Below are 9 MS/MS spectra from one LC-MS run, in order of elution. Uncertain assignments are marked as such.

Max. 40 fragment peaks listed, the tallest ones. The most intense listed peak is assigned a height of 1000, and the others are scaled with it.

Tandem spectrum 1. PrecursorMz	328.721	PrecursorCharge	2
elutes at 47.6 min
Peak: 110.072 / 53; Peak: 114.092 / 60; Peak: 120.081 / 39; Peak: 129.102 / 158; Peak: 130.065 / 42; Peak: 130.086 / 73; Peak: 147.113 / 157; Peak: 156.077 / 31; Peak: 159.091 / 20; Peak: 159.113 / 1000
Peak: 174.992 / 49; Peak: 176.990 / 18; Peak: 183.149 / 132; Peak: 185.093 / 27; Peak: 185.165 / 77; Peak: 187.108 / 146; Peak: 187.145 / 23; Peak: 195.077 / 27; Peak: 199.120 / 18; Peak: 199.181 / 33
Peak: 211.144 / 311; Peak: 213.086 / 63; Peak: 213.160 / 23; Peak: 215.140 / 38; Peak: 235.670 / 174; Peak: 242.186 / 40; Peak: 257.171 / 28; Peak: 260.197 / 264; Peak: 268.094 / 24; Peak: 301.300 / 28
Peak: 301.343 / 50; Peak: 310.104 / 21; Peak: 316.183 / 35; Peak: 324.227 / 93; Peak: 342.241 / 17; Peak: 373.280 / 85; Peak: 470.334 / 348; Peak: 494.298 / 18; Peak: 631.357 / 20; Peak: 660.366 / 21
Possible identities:
  LIGAAVI: 0.50
  LLGAAVI: 0.05
  LLGAAVL: 0.05
Measured neutral mass: 655.427 Da
Peak annotations (top candidate):
  114.092 y1-H2O+
  199.181 a2+
  213.160 y2-H2O+

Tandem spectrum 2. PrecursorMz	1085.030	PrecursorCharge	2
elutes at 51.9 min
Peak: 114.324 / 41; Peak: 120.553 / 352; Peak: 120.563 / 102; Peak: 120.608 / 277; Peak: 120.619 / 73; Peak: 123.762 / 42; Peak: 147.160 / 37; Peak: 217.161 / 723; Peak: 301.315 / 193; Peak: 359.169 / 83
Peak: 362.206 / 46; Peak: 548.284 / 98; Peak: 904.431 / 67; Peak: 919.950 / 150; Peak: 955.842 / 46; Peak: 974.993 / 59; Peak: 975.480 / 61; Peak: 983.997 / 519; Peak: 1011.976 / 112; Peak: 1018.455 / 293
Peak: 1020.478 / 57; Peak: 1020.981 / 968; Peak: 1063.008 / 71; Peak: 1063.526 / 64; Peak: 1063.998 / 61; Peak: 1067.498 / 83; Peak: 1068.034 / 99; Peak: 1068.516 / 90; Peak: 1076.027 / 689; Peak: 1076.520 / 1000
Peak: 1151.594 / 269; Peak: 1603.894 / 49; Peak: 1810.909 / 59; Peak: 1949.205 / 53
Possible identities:
  SDRIVTCGADRNAYVWSQK: 0.90
Modified residues: none
Backbone bonds with an ion: 6 of 18
Measured neutral mass: 2168.045 Da
Order not shown by the fragments: S1-D2, I4-D10, R11-V15, S17-Q18
Peak annotations:
  359.169 b3+
  362.206 y3+
  548.284 y4+
  904.431 b16++
  974.993 y17-H2O++
  975.480 y17-NH3++
  983.997 y17++
  1011.976 b18++
  1018.455 b10+
  1076.027 precursor-H2O++
  1076.520 precursor-NH3++
  1151.594 y9+
  1810.909 y16+

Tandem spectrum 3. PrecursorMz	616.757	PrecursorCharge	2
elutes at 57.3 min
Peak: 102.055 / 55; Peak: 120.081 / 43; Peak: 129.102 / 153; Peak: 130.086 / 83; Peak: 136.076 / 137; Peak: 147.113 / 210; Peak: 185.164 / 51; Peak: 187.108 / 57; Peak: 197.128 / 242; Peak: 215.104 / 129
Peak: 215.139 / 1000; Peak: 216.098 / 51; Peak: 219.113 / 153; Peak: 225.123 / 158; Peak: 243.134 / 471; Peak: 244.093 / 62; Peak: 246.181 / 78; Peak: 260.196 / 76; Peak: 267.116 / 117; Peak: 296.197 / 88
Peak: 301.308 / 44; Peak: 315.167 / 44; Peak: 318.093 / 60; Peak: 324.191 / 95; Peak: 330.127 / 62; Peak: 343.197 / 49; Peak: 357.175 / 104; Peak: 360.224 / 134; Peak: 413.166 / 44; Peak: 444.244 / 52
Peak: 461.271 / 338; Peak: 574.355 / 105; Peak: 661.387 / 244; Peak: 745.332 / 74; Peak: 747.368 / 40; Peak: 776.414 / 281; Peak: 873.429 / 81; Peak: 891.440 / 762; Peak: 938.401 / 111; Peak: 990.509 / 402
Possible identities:
  YMSNVDSWCK: 0.60
Measured neutral mass: 1231.499 Da
Peak annotations:
  129.102 y1-H2O+
  130.086 y1-NH3+
  136.076 immonium Y
  147.113 y1+
  267.116 a2+
  938.401 y8+
Probable second peptide in the scan: ELVDDSITNVK/2 at m/z 616.82, with b2+ 243.134, y2+ 246.181, y3+ 360.224, y4+ 461.271, y5+ 574.355, y6+ 661.387, y7+ 776.414, y8+ 891.440, y9+ 990.509

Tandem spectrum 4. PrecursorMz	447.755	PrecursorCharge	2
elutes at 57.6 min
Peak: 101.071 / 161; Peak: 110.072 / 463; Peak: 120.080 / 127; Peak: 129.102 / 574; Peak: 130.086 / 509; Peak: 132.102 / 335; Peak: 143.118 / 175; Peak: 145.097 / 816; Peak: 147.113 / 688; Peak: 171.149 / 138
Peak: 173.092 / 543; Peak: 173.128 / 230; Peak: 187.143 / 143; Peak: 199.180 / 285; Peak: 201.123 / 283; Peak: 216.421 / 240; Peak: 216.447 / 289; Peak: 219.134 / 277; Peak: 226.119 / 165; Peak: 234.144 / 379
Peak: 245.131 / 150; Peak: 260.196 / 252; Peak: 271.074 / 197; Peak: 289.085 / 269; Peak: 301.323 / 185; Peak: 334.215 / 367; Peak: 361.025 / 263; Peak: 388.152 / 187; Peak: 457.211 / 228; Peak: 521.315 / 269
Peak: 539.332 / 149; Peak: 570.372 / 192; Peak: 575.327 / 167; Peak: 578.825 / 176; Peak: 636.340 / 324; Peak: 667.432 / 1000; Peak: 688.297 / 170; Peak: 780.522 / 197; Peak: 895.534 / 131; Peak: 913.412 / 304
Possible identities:
  GPAHLVTSL: 0.90
Modified residues: none
Backbone bonds with an ion: 4 of 8
Protein match: Adhesion G protein-coupled receptor L3 (Adgrl3, Q80TS3)
Protein's organism: Mus musculus
Measured neutral mass: 893.495 Da
Order not shown by the fragments: G1-A3, H4-V6
Peak annotations:
  110.072 immonium H
  132.102 y1+
  201.123 y2-H2O+
  219.134 y2+
  226.119 b3+
  575.327 b6+

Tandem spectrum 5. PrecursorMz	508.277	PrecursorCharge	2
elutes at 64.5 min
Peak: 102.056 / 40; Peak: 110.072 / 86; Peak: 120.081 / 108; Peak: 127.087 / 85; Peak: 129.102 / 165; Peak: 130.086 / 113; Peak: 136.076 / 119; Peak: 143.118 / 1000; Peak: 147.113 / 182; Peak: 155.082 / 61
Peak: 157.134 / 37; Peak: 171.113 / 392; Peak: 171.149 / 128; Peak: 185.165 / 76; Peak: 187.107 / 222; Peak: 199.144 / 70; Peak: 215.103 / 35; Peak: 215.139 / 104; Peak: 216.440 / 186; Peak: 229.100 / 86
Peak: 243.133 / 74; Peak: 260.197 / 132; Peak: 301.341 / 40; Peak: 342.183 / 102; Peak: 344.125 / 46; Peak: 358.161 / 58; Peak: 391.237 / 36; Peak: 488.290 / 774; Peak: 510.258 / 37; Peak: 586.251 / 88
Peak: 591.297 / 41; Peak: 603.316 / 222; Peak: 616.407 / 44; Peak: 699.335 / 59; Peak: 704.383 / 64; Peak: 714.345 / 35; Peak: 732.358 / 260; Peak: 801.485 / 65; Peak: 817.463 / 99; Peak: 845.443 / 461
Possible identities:
  AVLEDPMLK: 0.99
Modified residues: none
Backbone bonds with an ion: 7 of 8
Protein match: Phosphatidylinositol 3-kinase catalytic subunit type 3 (Pik3c3, Q6PF93)
Protein's organism: Mus musculus
Measured neutral mass: 1014.539 Da
Order not shown by the fragments: A1-V2
Peak annotations:
  102.056 immonium E
  129.102 y1-H2O+
  130.086 y1-NH3+
  143.118 a2+
  147.113 y1+
  171.113 b2+
  215.139 internal LE-CO
  229.100 internal PM
  243.133 internal LE
  260.197 y2+
  342.183 internal PML
  344.125 internal DPM
  358.161 internal LED
  391.237 y3+
  488.290 y4+
  510.258 b5-H2O+
  603.316 y5+
  714.345 y6-H2O+
  732.358 y6+
  845.443 y7+

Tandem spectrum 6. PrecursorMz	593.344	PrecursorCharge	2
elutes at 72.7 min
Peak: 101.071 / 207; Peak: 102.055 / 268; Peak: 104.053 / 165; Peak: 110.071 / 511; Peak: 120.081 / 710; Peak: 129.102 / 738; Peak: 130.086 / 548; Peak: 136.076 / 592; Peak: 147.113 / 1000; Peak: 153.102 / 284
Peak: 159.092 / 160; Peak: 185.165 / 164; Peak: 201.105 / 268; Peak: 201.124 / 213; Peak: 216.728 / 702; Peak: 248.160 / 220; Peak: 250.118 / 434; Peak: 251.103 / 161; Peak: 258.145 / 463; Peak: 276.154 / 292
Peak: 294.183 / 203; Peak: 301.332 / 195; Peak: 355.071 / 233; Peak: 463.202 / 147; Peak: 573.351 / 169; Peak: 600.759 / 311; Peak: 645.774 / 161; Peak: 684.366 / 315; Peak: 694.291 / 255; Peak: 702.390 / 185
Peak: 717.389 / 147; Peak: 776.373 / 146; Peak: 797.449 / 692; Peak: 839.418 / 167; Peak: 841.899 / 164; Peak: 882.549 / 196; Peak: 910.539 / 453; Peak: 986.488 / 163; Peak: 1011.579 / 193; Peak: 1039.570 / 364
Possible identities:
  (pyro)-QRTLTTLLEK: 0.90
Modified residues: cyclisation to pyroglutamate on the N-terminus
Backbone bonds with an ion: 4 of 9
Protein match: Exocyst complex component 8 (Exoc8, Q6PGF7)
Protein's organism: Mus musculus
Measured neutral mass: 1184.673 Da
Order not shown by the fragments: Q1-T6
Peak annotations:
  101.071 immonium Q
  102.055 immonium E
  129.102 y1-H2O+
  130.086 y1-NH3+
  147.113 y1+
  258.145 y2-H2O+
  276.154 y2+
  684.366 b6+
  797.449 b7+
  910.539 b8+
  1011.579 a9+
  1039.570 b9+

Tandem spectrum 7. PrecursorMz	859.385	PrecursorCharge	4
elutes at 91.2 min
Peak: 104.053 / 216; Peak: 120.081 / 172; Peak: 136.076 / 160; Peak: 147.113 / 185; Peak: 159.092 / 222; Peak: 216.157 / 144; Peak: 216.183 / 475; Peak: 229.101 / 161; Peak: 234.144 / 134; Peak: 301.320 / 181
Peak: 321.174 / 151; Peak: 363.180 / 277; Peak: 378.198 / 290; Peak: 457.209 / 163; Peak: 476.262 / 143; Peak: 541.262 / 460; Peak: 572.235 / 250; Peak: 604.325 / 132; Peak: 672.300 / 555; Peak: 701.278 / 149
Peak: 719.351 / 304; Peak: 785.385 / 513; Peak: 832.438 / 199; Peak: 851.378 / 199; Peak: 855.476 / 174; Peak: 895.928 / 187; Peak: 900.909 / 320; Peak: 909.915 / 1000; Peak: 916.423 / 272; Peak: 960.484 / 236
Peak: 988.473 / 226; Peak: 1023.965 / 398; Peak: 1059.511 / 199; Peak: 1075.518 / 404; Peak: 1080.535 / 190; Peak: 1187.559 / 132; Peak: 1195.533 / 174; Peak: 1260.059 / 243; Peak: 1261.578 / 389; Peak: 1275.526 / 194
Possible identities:
  FLGPEHGMSSMSRSQSVPMLDDEMLMYGSSK: 0.90
Modified residues: none
Backbone bonds with an ion: 12 of 30
Protein match: Leucine-rich repeat-containing protein 7 (Lrrc7, Q80TE7)
Protein's organism: Mus musculus
Measured neutral mass: 3433.511 Da
Order not shown by the fragments: F1-V17, P18-M19
Peak annotations:
  104.053 immonium M
  120.081 immonium F
  136.076 immonium Y
  147.113 y1+
  229.101 internal PM
  234.144 y2+
  321.174 y3+
  378.198 y4+
  457.209 internal PMLD
  541.262 y5+
  572.235 y10-NH3++
  672.300 y6+
  701.278 internal PMLDDE
  785.385 y7+
  851.378 b8-H2O+
  900.909 b17-H2O++
  909.915 b17++
  916.423 y8+
  1023.965 b19++
  1195.533 b22++
  1260.059 b23++
  1275.526 y11+

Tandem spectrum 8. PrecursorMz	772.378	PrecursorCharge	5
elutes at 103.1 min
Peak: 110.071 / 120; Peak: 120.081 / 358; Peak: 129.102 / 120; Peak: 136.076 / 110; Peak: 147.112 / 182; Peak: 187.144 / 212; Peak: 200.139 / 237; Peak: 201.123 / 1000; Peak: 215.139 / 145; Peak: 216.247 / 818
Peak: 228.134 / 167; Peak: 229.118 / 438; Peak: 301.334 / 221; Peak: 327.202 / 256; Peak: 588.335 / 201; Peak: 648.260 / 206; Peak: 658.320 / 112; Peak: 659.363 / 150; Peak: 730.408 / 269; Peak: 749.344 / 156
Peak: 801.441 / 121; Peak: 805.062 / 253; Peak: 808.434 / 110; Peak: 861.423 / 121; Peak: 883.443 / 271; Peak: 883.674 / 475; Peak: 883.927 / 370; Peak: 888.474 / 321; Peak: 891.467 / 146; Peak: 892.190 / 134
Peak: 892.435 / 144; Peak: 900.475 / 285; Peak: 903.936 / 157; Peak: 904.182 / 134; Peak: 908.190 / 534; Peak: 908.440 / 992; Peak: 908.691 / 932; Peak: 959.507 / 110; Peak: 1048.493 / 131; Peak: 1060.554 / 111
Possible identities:
  DLVTRLM(ox)EVEQDQRITAEEAISHEWISGNAASDK: 0.60
Measured neutral mass: 3856.854 Da
Peak annotations:
  110.071 immonium H
  129.102 y1-H2O+
  147.112 y1+
  201.123 a2+
  229.118 b2+
  749.344 y8+
  805.062 y22+++
  1048.493 y10+

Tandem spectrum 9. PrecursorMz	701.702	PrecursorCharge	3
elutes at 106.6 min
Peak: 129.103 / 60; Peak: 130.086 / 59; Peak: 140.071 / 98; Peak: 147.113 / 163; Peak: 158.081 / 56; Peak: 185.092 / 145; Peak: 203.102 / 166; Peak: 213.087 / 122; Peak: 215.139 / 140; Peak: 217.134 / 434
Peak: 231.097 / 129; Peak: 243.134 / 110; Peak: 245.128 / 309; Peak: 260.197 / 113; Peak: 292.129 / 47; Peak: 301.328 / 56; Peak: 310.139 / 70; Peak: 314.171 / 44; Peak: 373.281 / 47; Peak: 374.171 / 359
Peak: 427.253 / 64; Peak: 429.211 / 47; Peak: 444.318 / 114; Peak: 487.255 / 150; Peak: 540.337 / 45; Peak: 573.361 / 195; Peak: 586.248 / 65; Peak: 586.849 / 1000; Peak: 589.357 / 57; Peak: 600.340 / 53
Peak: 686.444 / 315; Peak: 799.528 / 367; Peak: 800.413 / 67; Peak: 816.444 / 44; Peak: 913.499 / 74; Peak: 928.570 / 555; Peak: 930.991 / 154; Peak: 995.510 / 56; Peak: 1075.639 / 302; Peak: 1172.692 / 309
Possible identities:
  IETELRDICNDVLSLLEK: 0.60
Measured neutral mass: 2102.084 Da
Peak annotations:
  129.103 y1-H2O+
  130.086 y1-NH3+
  147.113 y1+
  215.139 a2+
  243.134 b2+
  589.357 y5+
  930.991 y16++
  995.510 y17++
Probable second peptide in the scan: ETPFELIEALLK/2 at m/z 701.89, with b2+ 231.097, y2+ 260.197, y3+ 373.281, y4+ 444.318, y5+ 573.361, y6+ 686.444, y7+ 799.528, y8+ 928.570, y9+ 1075.639, y10+ 1172.692

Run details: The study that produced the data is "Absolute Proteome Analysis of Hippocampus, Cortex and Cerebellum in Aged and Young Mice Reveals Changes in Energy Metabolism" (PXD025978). Sample from Mus musculus. Sample details: strain: C57BL/10J; extract: SDS lysate, MED FASP LysC and trypsin digest. Proteolysis: trypsin. Data were collected with HCD fragmentation on Q Exactive HF.